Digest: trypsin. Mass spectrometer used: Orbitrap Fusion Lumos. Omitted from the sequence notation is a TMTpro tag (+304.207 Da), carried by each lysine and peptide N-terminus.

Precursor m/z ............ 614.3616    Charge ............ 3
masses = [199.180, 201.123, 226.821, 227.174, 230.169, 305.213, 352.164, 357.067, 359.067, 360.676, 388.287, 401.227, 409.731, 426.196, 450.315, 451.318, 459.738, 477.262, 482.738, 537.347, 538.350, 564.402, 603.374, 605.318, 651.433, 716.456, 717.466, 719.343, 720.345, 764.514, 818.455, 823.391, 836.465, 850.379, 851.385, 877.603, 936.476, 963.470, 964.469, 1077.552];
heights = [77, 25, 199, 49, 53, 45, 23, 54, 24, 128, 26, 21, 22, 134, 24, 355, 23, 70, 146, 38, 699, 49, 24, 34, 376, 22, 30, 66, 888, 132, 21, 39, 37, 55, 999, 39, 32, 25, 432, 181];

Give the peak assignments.
| m/z | ion |
|---|---|
| 199.180 | IL-CO internal |
| 201.123 | LS internal |
| 227.174 | IL internal |
| 305.213 | intact tag |
| 451.318 | y1+ |
| 477.262 | b2+ |
| 538.350 | y2+ |
| 605.318 | b3+ |
| 651.433 | y3+ |
| 720.345 | b4+ |
| 764.514 | y4+ |
| 823.391 | a5+ |
| 851.385 | b5+ |
| 877.603 | y5+ |
| 936.476 | a6+ |
| 964.469 | b6+ |
| 1077.552 | b7+ |

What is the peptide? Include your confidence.
GDQDMILLLSK
Match probability: 0.99

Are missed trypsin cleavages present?
Zero.

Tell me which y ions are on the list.
y1, y2, y3, y4 and y5.

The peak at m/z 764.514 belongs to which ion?
Identity of m/z 764.514: y4+ - the last 4 residues (LLSK), charge 1+.

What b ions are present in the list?
b2, b3, b4, b5, b6 and b7.